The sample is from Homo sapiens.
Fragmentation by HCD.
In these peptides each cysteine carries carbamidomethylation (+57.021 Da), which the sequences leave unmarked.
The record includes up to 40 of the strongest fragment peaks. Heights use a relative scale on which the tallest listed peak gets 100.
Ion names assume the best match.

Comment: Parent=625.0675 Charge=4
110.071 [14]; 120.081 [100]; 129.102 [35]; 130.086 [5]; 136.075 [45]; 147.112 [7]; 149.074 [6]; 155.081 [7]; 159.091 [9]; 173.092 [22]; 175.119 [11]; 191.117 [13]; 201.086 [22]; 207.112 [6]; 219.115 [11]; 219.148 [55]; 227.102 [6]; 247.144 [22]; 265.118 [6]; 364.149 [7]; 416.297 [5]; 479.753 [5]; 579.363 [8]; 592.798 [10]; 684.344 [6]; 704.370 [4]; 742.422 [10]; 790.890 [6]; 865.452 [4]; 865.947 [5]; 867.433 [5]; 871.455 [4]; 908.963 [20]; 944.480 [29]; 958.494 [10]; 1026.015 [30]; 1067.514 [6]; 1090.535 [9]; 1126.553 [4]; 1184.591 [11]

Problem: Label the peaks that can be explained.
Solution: immonium F 120.081 | a(2) 219.148 | immonium Y 136.075 | y(16)++ 1026.015 | y(15)++ 944.480 | int AE-CO 173.092 | b(2) 247.144 | int AE 201.086 | y(14)++ 908.963 | y(1) 175.119 | y(5) 742.422 | y(7) 958.494 | y(17)++ 1090.535 | y(4) 579.363 | int AEY 364.149 | y(16)+++ 684.344 | int EP 227.102 | y(7)++ 479.753 | y(3) 416.297 | y(13)++ isotope 865.947 | y(13)++ 865.452

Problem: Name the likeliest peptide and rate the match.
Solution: VFAEYASFRLEPESEYYKLR, probability 99%

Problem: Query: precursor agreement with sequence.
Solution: Compared with the calculated m/z (625.0654), the error amounts to +3.3 ppm.

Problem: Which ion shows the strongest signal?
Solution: The signal at m/z 120.081 is annotated immonium F: the immonium ion of phenylalanine.

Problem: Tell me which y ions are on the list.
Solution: y1, y3, y4, y5, y7, y13, y14, y15, y16 and y17.

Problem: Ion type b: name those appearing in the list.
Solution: b2.